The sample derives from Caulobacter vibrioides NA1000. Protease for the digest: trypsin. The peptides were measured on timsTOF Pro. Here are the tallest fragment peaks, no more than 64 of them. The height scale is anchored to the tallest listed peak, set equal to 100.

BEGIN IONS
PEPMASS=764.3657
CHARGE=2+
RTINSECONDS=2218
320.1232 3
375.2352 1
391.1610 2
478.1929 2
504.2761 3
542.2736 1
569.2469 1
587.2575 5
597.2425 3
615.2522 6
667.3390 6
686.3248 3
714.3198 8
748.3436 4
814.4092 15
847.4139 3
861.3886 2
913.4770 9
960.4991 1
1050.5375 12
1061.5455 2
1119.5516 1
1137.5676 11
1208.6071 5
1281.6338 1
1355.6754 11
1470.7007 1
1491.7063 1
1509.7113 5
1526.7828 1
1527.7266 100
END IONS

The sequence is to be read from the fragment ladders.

Since the precursor at m/z 764.3657 has charge 2+, its neutral mass is 1526.717 Da.

Beginning at water plus a proton (19.018), read the y ions from the C-terminus:
y(n) 375.2352: +356.2174 = residues not identified by this step
y(n) 504.2761: +129.0409 = E
y(n) 667.3390: +163.0629 = Y
y(n) 814.4092: +147.0702 = F
y(n) 913.4770: +99.0678 = V
y(n) 1050.5375: +137.0605 = H
y(n) 1137.5676: +87.0301 = S
y(n) 1208.6071: +71.0395 = A
y(n) 1355.6754: +147.0683 = F
y(n) 1470.7007: +115.0253 = D
From the final y ion to the full peptide (MH+): 57.02 = G

b fragments, read from the N-terminus, starting with one proton (1.007):
b(n) 320.1232: +319.1159 = residues not identified by this step
b(n) 391.1610: +71.0378 = A
b(n) 478.1929: +87.0319 = S
b(n) 615.2522: +137.0593 = H
b(n) 714.3198: +99.0676 = V
b(n) 861.3886: +147.0688 = F

Combined: GDFASHVFYE{356.2174}. These steps give only the mass of each gap.

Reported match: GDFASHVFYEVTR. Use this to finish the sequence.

356.2174 = VTR (calculated 356.217)
The peptide's calculated mass is 1526.715 Da.

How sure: 99%
Annotated peaks: 375.2352 y3; 504.2761 y4; 667.3390 y5; 814.4092 y6; 913.4770 y7; 1050.5375 y8; 1137.5676 y9; 1208.6071 y10; 1355.6754 y11; 1470.7007 y12; 320.1232 b3; 391.1610 b4; 478.1929 b5; 615.2522 b6; 714.3198 b7; 861.3886 b8; 1119.5516 y9-H2O; 597.2425 b6-H2O; 587.2575 a6; 686.3248 a7; 1527.7266 parent